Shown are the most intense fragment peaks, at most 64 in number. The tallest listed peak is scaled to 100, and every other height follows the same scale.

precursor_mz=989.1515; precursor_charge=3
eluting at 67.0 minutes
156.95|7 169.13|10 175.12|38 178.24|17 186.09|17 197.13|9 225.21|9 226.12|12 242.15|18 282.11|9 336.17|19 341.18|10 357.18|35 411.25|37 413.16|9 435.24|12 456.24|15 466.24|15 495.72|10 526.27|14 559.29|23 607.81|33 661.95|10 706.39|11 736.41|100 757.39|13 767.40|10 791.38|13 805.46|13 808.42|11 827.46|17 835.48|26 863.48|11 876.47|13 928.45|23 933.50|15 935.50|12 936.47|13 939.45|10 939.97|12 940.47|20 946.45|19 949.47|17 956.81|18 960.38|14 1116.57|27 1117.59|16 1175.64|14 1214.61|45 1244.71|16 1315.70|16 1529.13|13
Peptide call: LQDVIHVQGGS[+79.9663]PLQAS[+79.9663]PDKVPLDVHR
Posterior probability: 99%
Also possible: none close
Chemical formula: C123H203N37O44P2
Share of listed intensity explained: 45%
Bond coverage: 11 of 25
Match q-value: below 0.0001
Organism: Mus musculus
Labelled peaks: 169.13 = int(VP-CO), 175.12 = y1, 186.09 = int(QG), 197.13 = int(VP), 242.15 = b2, 341.18 = int(PDK), 357.18 = b3, 411.25 = y3, 456.24 = b4, 526.27 = y4, 706.39 = b6, 736.41 = y6, 805.46 = b7, 827.46 = y15-H3PO4 2+, 835.48 = y7, 1116.57 = b11-H3PO4, 1175.64 = y10, 1315.70 = y12-H3PO4

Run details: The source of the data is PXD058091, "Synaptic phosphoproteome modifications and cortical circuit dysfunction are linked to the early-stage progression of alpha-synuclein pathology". Species sampled: Mus musculus. Sample conditions: strain: C57; material: sensorimotor cortex homogenate; treatment: alpha-synuclein preformed fibrils; time: 3 months post-injection; extract: phosphopeptide enrichment (PolyMAC). Cleavage enzyme: trypsin. These are HCD spectra acquired on Orbitrap Fusion Lumos.